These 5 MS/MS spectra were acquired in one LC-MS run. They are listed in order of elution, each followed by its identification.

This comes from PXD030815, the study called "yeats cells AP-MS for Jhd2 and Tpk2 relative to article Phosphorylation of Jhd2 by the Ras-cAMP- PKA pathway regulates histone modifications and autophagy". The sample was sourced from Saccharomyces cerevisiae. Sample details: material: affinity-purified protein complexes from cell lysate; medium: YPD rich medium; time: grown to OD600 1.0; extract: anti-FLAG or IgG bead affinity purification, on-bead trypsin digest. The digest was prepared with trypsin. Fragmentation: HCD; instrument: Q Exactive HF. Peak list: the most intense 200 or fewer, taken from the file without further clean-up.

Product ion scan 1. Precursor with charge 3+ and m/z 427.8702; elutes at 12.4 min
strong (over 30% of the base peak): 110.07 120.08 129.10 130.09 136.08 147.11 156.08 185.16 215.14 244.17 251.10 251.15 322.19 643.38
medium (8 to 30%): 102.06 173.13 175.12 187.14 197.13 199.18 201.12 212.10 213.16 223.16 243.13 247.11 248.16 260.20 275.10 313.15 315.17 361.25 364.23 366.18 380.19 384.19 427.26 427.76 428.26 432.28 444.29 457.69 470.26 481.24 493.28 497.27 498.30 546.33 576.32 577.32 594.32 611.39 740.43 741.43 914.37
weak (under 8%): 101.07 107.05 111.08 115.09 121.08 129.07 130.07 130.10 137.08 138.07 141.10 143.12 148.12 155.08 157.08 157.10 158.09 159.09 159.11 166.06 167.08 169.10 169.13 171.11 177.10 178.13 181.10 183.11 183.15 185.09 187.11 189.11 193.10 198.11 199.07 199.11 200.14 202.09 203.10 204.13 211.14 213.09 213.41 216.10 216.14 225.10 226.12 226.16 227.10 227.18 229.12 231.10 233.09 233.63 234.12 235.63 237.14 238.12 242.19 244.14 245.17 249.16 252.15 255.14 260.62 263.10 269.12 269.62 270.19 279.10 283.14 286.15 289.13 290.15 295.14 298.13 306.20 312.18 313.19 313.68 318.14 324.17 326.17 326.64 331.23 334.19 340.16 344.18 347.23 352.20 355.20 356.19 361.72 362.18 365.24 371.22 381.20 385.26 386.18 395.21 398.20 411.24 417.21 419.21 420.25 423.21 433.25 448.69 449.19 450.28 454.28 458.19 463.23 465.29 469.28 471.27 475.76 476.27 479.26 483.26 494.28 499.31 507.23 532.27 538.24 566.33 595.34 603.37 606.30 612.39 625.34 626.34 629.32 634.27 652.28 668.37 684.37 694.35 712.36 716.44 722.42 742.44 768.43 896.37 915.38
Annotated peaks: 156.08 y_1 +H, 255.14 y_2 +V, 483.26 y_4 +DL, 344.18 y_6²⁺ +GF, 286.15 b_2 +ER, 423.21 b_3 +H, 538.24 b_4 +D, 269.62 b_4²⁺, 298.13 b_5²⁺ +G, 652.28 b_6 +G, 326.64 b_6²⁺, 914.37 b_8 +FD, 457.69 b_8²⁺, 138.07 y_1-H2O, 237.14 y_2-H2O, 269.12 b_2-NH3, 203.10 b_3-H2O²⁺, 260.62 b_4-H2O²⁺, 289.13 b_5-H2O²⁺, 634.27 b_6-H2O, 448.69 b_8-H2O²⁺, 102.06 a_1, 110.07 imm(H), 120.08 imm(F), 111.08 imm(H) M+1, 121.08 imm(F) M+1, 157.08 y_1 M+1, 449.19 b_8-H2O²⁺ M+1, 458.19 b_8²⁺ M+1, 915.38 b_8 M+1
First choice: ERHDGGFDLVH
Confidence: very likely
Next best: nothing close
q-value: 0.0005
From protein: Small ribosomal subunit protein eS4B (RPS4B, P0CX36)
Organism: Saccharomyces cerevisiae
Measured neutral mass: 1280.589 Da

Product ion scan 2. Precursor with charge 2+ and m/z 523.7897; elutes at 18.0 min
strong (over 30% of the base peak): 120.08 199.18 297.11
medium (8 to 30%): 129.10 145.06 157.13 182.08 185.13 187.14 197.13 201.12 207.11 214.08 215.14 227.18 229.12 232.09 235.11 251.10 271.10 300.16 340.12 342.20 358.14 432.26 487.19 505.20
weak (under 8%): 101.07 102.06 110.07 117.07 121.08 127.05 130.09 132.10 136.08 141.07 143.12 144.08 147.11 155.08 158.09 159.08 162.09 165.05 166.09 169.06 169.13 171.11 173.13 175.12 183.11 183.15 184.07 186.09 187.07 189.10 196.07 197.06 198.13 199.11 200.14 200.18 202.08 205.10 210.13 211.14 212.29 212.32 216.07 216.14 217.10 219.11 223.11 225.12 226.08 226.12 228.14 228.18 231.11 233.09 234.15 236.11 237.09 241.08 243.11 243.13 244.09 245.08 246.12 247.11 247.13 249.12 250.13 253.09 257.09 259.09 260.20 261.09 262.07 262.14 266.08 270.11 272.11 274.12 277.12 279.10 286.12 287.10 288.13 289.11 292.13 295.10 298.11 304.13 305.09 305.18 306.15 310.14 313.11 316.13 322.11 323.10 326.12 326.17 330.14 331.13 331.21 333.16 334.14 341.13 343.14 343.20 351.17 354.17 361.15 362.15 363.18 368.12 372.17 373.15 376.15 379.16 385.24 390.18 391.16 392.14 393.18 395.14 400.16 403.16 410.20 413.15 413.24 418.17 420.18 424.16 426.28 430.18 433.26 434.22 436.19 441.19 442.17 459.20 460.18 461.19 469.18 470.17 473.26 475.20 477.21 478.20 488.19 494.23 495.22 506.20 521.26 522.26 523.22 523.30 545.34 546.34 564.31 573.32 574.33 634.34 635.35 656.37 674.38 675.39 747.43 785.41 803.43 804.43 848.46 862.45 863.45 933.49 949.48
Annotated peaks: 147.11 y_1 +K, 234.15 y_2 +S, 305.18 y_3 +A, 434.22 y_4 +E, 521.26 y_5 +S, 634.34 y_6 +I, 747.43 y_7 +I, 862.45 y_8 +D, 933.49 y_9 +A, 185.13 b_2 +LA, 300.16 b_3 +D, 413.24 b_4 +I, 129.10 y_1-H2O, 130.09 y_1-NH3, 157.13 a_2, 385.24 a_4, 102.06 imm(E), 522.26 y_5 M+1, 635.35 y_6 M+1, 863.45 y_8 M+1
First choice: LADIISEASK
Confidence: very likely
Next best: nothing close
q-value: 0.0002
From protein: ATP-dependent 6-phosphofructokinase subunit alpha (PFK1, P16861)
Organism: Saccharomyces cerevisiae
Measured neutral mass: 1045.565 Da

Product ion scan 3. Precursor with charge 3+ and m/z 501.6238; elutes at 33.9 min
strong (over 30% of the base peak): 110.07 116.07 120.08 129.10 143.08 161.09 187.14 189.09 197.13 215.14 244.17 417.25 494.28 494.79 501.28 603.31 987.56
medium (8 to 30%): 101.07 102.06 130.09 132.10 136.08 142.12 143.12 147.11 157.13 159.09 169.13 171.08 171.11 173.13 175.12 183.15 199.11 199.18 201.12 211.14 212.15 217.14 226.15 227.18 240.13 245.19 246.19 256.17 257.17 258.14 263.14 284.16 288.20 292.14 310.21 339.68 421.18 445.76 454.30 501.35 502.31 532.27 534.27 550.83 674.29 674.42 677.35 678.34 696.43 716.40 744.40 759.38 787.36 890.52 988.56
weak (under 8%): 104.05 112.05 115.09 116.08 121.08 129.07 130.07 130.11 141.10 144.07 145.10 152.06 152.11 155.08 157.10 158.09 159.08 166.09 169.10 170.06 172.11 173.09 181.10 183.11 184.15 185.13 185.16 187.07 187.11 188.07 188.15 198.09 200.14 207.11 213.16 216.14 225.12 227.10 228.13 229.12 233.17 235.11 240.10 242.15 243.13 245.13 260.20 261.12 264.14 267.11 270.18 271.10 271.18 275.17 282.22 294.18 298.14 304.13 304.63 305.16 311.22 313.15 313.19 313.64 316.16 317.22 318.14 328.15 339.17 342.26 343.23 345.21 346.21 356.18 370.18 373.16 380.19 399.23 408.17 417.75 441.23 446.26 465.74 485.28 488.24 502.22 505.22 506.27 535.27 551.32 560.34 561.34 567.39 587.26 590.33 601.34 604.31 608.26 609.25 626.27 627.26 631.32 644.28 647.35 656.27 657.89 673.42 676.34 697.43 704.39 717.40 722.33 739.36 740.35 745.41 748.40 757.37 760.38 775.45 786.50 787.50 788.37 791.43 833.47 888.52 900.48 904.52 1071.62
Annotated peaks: 147.11 y_1 +K, 244.17 y_2 +P, 454.30 y_4 +PL, 567.39 y_5 +L, 696.43 y_6 +E, 417.25 y_7²⁺ +H, 890.52 y_8 +G, 445.76 y_8²⁺, 987.56 y_9 +P, 494.28 y_9²⁺, 550.83 y_10²⁺ +L, 657.89 y_12²⁺ +LT, 189.09 b_2 +ST, 129.10 y_1-H2O, 130.09 y_1-NH3, 226.15 y_2-H2O, 485.28 y_9-H2O²⁺, 171.08 b_2-H2O, 284.16 b_3-H2O, 161.09 a_2, 292.14 int(PGH), 380.19 int(HEL), 421.18 int(PGHE), 534.27 int(PGHEL), 631.32 int(PGHELP), 102.06 imm(E), 110.07 imm(H), 130.11 y_1-H2O M+1, 417.75 y_7²⁺ M+1, 446.26 y_8²⁺ M+1, 494.79 y_9²⁺ M+1, 535.27 int(PGHEL) M+1, 551.32 y_10²⁺ M+1, 697.43 y_6 M+1, 988.56 y_9 M+1
First choice: STLTLPGHELPLPK
Confidence: near certain
Next best: nothing close
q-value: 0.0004
From protein: Probable metalloprotease ARX1 (ARX1, Q03862)
Organism: Saccharomyces cerevisiae
Measured neutral mass: 1501.850 Da

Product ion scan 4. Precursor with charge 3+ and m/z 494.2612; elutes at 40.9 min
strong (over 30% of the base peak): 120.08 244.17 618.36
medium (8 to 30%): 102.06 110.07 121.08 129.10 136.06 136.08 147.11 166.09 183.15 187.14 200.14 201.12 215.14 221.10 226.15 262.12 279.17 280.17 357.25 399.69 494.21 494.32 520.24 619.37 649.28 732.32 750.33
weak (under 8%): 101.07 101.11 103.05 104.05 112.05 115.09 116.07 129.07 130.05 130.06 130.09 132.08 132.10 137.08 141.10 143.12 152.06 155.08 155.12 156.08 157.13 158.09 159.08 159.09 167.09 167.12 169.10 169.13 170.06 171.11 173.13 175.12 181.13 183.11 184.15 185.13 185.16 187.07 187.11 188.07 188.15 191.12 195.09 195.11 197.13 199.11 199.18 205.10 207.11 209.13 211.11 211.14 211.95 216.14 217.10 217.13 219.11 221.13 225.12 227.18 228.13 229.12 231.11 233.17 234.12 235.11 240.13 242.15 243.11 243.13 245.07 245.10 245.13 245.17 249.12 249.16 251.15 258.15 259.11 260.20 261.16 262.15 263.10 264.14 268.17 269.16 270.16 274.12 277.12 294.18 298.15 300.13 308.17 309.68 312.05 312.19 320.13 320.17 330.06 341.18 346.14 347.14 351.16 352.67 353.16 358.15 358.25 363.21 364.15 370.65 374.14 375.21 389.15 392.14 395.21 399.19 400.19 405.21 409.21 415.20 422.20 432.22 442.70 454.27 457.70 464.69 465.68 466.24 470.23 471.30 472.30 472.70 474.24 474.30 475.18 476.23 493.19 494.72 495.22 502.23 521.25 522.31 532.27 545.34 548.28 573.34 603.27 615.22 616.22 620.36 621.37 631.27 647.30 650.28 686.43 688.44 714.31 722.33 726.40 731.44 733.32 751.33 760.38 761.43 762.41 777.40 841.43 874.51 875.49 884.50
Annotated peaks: 147.11 y_1 +K, 244.17 y_2 +P, 357.25 y_3 +L, 471.30 y_4 +N, 618.36 y_5 +F, 309.68 y_5²⁺, 731.44 y_6 +I, 258.15 b_2 +KE, 405.21 b_3 +F, 520.24 b_4 +D, 649.28 b_5 +E, 750.33 b_6 +T, 129.10 y_1-H2O, 130.09 y_1-NH3, 226.15 y_2-H2O, 454.27 y_4-NH3, 240.13 b_2-H2O, 502.23 b_4-H2O, 631.27 b_5-H2O, 732.32 b_6-H2O, 101.11 a_1, 722.33 a_6, 374.14 int(EFD-H2O), 375.21 int(IFN), 392.14 int(EFD), 493.19 int(FDET), 102.06 imm(E), 120.08 imm(F), 121.08 imm(F) M+1, 358.25 y_3 M+1, 472.30 y_4 M+1, 521.25 b_4 M+1, 619.37 y_5 M+1, 620.36 y_5 M+2, 650.28 b_5 M+1, 733.32 b_6-H2O M+1, 751.33 b_6 M+1
First choice: KEFDETIFNLPK
Confidence: near certain
Next best: nothing close
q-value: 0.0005
From protein: Fatty acid synthase subunit beta (FAS1, P07149)
Organism: Saccharomyces cerevisiae
Measured neutral mass: 1479.762 Da

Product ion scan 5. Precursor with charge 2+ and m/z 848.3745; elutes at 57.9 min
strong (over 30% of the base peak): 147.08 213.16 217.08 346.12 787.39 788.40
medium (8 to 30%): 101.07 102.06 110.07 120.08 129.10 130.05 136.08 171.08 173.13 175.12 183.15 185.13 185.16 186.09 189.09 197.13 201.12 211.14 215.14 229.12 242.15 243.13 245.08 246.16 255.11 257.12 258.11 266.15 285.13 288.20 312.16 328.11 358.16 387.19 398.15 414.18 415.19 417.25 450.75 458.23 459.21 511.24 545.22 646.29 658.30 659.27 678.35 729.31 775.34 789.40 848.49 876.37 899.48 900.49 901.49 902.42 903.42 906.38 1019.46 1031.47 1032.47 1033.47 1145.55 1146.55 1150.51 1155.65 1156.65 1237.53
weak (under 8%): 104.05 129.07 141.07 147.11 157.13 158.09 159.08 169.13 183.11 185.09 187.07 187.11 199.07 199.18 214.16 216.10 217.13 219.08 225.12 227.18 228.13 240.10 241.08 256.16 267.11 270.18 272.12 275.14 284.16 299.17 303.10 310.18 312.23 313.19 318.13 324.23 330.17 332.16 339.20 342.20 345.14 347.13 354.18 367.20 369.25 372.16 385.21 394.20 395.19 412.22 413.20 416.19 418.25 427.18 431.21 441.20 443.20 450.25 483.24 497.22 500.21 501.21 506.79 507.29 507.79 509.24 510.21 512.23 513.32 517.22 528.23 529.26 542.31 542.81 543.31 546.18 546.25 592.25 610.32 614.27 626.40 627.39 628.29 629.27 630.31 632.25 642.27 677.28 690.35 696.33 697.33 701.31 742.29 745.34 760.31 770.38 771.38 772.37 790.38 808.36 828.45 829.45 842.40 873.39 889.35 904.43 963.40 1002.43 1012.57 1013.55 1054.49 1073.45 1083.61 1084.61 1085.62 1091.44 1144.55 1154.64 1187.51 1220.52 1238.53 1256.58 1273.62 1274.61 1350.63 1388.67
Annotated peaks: 147.08 y_1 +Q, 275.14 y_2 +Q, 509.24 y_4 +FS, 646.29 y_5 +H, 775.34 y_6 +E, 906.38 y_7 +M, 1019.46 y_8 +I, 1150.51 y_9 +M, 1237.53 y_10 +S, 217.08 b_2 +TD, 346.12 b_3 +E, 459.21 b_4 +L, 546.25 b_5 +S, 677.28 b_6 +M, 1187.51 b_10, 129.07 y_1-H2O, 130.05 y_1-NH3, 258.11 y_2-NH3, 345.14 y_3-NH3, 628.29 y_5-H2O, 629.27 y_5-NH3, 889.35 y_7-NH3, 1002.43 y_8-NH3, 199.07 b_2-H2O, 328.11 b_3-H2O, 441.20 b_4-H2O, 528.23 b_5-H2O, 659.27 b_6-H2O, 189.09 a_2, 318.13 a_3, 431.21 a_4, 312.16 int(ELS-H2O), 330.17 int(ELS), 332.16 int(LSM), 358.16 int(DEL), 414.18 int(EHF), 501.21 int(EHFS), 511.24 int(IMEH), 545.22 int(MEHF), 101.07 imm(Q), 102.06 imm(E), 104.05 imm(M), 110.07 imm(H), 120.08 imm(F), 347.13 b_3 M+1, 1238.53 y_10 M+1
First choice: TDELSMIMEHFSQQ
Confidence: near certain
Next best: nothing close
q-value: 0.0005
From protein: Small ribosomal subunit protein eS12 (RPS12, P48589)
Organism: Saccharomyces cerevisiae
Measured neutral mass: 1694.734 Da